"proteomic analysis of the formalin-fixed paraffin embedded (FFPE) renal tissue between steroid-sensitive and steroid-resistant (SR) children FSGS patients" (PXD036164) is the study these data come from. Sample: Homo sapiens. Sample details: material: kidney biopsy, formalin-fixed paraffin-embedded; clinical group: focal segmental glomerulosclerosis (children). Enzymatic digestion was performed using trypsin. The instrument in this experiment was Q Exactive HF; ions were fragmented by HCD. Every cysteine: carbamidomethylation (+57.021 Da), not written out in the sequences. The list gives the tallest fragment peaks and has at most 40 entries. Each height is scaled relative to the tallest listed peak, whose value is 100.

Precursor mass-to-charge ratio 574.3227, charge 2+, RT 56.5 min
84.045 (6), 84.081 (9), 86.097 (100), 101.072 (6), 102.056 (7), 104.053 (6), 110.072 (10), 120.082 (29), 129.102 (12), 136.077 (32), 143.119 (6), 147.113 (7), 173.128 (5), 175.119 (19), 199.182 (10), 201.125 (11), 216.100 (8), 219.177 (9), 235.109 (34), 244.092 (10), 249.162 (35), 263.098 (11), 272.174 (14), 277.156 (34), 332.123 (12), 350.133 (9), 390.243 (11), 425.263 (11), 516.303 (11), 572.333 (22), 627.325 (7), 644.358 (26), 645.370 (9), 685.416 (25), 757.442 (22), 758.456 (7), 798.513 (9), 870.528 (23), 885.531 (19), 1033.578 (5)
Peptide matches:
1. DFSLLFHIR, 99%
Modifications: none
Elemental formula: C55H82N14O13
Theoretical neutral mass: 1146.6186 Da
Cleavages seen: 6 of 8
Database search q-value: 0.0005
Species: Homo sapiens
Stretches of unproven order: D1-F2, H7-I8
Peak labels: {"86.097": "imm(L/I)", "235.109": "a2", "120.082": "imm(F)", "685.416": "y5", "572.333": "y4", "885.531": "y7", "175.119": "y1", "332.123": "b3-18", "425.263": "y3", "201.125": "int(SL)", "110.072": "imm(H)", "350.133": "b3", "798.513": "y6", "173.128": "int(SL-28)"}